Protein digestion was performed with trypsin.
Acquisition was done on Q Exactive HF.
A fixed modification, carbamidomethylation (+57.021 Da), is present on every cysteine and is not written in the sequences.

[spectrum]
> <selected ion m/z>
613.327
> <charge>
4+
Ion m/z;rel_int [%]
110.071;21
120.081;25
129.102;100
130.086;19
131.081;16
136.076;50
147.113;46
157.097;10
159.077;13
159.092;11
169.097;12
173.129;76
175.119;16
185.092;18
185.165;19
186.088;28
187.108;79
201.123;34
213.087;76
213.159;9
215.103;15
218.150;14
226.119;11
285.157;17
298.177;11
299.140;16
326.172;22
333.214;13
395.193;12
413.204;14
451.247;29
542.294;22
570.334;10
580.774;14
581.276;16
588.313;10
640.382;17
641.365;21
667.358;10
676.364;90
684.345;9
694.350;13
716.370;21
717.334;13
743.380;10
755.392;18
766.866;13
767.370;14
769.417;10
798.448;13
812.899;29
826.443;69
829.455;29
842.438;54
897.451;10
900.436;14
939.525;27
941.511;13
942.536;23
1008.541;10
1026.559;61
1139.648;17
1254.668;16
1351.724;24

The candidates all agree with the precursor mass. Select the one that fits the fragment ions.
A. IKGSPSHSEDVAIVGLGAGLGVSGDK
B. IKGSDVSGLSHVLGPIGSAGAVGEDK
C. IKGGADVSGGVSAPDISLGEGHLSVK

IKGGADVSGGVSAPDISLGEGHLSVK (C). Counting the matched b and y ions gives 2 for A, 1 for B and 18 for C.

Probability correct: 99%
Identified fragments:
- 110.071: imm. H
- 129.102: y1-18
- 130.086: y1-17
- 131.081: int SA-28
- 147.113: y1
- 157.097: int GV
- 159.077: int SA
- 169.097: int AP
- 173.129: int IS-28
- 185.092: int PD-28
- 186.088: int GGA
- 187.108: int VS
- 201.123: int IS
- 213.087: int PD
- 215.103: int DV
- 326.172: int PDI
- 333.214: y3
- 413.204: b10-17^2+
- 451.247: y13^3+
- 542.294: b6
- 570.334: y11^2+
- 640.382: y6
- 641.365: b7
- 667.358: y13-18^2+
- 676.364: y13^2+
- 755.392: y15^2+
- 769.417: y7
- 826.443: y8
- 842.438: b10
- 897.451: b20-17^2+
- 939.525: y9
- 941.511: b11
- 1008.541: y10-18
- 1026.559: y10
- 1139.648: y11
- 1254.668: y12
- 1351.724: y13